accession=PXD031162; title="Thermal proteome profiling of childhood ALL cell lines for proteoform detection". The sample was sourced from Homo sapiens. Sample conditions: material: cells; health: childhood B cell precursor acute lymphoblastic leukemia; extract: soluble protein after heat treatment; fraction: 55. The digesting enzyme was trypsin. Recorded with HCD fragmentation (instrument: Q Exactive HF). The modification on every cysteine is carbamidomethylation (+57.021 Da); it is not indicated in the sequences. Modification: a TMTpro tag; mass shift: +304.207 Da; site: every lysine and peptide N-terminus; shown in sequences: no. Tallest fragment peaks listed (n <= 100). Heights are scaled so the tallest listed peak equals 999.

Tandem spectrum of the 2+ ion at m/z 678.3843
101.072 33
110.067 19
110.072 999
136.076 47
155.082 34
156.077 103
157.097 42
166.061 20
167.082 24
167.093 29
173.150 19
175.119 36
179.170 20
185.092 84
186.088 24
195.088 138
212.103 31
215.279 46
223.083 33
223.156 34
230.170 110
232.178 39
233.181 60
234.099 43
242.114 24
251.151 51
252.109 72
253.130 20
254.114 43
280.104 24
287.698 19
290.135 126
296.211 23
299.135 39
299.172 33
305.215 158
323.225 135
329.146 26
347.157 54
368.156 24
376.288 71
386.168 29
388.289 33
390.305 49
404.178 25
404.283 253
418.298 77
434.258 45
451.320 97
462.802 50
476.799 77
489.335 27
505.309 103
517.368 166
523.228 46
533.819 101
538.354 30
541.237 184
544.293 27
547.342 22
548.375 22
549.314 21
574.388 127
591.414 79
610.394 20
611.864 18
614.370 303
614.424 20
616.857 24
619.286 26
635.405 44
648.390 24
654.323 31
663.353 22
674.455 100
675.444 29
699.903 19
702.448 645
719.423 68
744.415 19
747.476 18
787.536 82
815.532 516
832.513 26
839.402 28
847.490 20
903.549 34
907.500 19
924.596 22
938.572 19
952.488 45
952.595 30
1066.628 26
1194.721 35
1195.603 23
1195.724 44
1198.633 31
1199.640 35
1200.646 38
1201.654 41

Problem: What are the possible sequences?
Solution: VLGQLHGGPSS
Probability: 99%

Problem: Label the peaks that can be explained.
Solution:
ion	m/z
Imm-Q	101.072
Imm-H	110.072
int. GP	155.082
int. PS-CO	157.097
int. PS-H2O	167.082
int. HG-CO	167.093
int. PS	185.092
int. GQ	186.088
int. HG	195.088
int. GGP	212.103
int. LH-CO	223.156
int. GPS	242.114
int. LH	251.151
int. HGG	252.109
y3	290.135
int. GGPS	299.135
int. LGQ	299.172
whole tag	305.215
y4-H2O	329.146
y4	347.157
a1	376.288
y5-H2O	386.168
y5	404.178
b1	404.283
b6 2+	476.799
b7 2+	505.309
b2	517.368
y6-H2O	523.228
b8 2+	533.819
y6	541.237
b3	574.388
b10-H2O 2+	616.857
y7	654.323
a4	674.455
b4	702.448
a5	787.536
b5	815.532
y9	839.402
a6	924.596
y10	952.488
b6	952.595
b8	1066.628

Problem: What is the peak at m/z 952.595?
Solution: Assignment for m/z 952.595: b6, i.e. the first 6 residues (VLGQLH), charge 1+.

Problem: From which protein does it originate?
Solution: Lysyl endopeptidase (Q7M135, Lysobacter enzymogenes), residues 205 to 215 (not unique: other genes encoding it, 1).